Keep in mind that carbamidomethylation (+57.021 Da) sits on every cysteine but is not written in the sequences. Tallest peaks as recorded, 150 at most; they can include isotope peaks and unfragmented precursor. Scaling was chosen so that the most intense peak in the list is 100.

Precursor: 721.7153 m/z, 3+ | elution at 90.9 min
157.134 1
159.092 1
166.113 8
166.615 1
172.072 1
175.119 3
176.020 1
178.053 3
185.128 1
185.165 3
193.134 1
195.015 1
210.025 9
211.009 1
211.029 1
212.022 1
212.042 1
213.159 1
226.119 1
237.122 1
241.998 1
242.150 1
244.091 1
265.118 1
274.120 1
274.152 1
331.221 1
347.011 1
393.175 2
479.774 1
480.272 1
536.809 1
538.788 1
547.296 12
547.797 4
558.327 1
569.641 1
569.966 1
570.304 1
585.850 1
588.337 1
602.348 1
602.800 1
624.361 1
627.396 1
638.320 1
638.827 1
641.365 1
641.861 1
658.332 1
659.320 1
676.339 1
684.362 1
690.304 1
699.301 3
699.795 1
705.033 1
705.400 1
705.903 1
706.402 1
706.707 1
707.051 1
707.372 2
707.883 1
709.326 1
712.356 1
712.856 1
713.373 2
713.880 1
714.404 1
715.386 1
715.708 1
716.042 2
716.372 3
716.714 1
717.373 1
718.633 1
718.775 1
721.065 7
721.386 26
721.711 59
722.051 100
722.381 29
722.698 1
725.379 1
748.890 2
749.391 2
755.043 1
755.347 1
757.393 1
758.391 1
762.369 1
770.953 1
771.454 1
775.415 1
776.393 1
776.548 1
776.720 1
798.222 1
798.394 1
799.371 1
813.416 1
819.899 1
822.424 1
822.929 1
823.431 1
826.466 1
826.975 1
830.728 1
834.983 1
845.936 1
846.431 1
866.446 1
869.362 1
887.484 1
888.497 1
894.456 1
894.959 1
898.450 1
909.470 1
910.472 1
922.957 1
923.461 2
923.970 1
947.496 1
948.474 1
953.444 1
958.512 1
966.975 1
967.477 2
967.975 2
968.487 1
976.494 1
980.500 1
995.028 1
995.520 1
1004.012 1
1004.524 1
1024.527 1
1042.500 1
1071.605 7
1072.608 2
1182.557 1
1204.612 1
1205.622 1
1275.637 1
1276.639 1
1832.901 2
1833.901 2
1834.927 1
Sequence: VLNETRAQYEALVETN(+0.98)RR
Match confidence: 45%
Matched peaks:
y2++ 166.113
y2++ iso1 166.615
y1 175.119
a2 185.165
b2 213.159
y4++ 274.152
y2 331.221
y8++ 480.272
y4 547.296
b10++ 602.800
b11++ 638.320
b11++ iso1 638.827
y5-H2O 658.332
y5-NH3 659.320
y5 676.339
p-H2O+++ 715.708
p-NH3+++ 716.042
p-NH3+++ iso1 716.372
p+++ 721.711
p+++ iso1 722.051
p+++ iso2 722.381
y6-H2O 757.393
y6-NH3 758.391
y6 775.415
y14-NH3++ 845.936
y14-NH3++ iso1 846.431
y16-H2O++ 966.975
y16-NH3++ 967.477
y16-NH3++ iso1 967.975
b17++ 995.028
b10 1204.612
b10 iso1 1205.622
b11 1275.637
b11 iso1 1276.639
b16 1832.901
b16 iso1 1833.901

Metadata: Organisms in this study: Homo sapiens and Mus musculus. The enzyme used for digestion was trypsin. Tandem mass spectra were obtained on Q Exactive.